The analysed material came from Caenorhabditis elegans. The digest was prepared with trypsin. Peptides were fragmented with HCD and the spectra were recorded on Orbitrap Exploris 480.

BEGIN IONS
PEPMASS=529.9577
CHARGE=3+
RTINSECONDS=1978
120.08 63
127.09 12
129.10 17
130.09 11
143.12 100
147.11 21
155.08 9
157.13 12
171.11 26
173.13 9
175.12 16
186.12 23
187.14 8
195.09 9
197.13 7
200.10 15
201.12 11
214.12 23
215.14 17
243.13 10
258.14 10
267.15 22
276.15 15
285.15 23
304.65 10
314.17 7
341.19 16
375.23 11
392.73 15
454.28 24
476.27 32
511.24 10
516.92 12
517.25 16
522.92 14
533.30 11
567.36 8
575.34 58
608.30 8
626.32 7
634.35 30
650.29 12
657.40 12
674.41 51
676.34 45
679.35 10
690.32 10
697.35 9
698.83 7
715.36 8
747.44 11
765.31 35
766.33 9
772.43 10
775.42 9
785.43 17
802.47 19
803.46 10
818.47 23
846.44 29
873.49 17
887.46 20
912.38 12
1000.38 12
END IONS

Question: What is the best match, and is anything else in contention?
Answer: GPTTVSTAAQVVTVEK
Match confidence: 0.99

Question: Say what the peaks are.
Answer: 127.09 a2 | 129.10 y1-H2O | 130.09 y1-NH3 | 147.11 y1 | 155.08 b2 | 258.14 y2-H2O | 276.15 y2 | 375.23 y3 | 392.73 y7-H2O++ | 476.27 y4 | 575.34 y5 | 626.32 b7-H2O | 674.41 y6 | 697.35 b8-H2O | 715.36 b8 | 785.43 y7-NH3 | 802.47 y7 | 873.49 y8

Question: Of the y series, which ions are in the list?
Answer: y1, y2, y3, y4, y5, y6, y7 and y8.

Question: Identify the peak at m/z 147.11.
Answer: m/z 147.11 is identified as y1, representing the last residue (K), charge 1+.

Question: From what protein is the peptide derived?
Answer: Guanyl-specific ribonuclease pgl-3 (pgl-3, G5EBV6), residues 465 to 480.